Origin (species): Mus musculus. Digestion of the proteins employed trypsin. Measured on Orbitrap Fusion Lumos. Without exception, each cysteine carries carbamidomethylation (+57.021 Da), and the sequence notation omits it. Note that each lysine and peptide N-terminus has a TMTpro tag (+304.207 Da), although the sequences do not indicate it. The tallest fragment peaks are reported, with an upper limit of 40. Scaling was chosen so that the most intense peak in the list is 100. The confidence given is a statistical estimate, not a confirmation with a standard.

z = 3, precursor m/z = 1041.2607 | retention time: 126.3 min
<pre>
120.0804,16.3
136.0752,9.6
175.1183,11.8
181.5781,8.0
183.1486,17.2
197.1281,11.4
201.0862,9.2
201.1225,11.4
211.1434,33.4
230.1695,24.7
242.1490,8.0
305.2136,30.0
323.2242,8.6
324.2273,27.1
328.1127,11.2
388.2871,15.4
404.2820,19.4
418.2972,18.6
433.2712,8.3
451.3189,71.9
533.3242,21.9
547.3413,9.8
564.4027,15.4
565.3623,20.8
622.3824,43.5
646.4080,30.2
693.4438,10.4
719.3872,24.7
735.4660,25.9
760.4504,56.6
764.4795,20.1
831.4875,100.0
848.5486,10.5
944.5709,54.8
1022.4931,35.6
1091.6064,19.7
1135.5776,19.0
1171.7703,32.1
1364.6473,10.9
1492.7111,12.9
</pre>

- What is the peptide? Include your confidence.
  VELNALM[+15.9949]TDETISNVPILILGNK 0.99

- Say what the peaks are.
  451.3189 is y1; 565.3623 is y2; 622.3824 is y3; 735.4660 is y4; 848.5486 is y5; 1171.7703 is y8; 404.2820 is b1; 533.3242 is b2; 646.4080 is b3; 760.4504 is b4; 831.4875 is b5; 944.5709 is b6; 1091.6064 is b7; 183.1486 is internal PI-CO; 197.1281 is internal VP; 201.1225 is internal IS; 211.1434 is internal PI; 324.2273 is internal PIL; 305.2136 is intact tag

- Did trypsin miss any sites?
  Count: 0.

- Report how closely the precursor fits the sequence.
  Calculated m/z: 1041.2607; error: 0.0 ppm.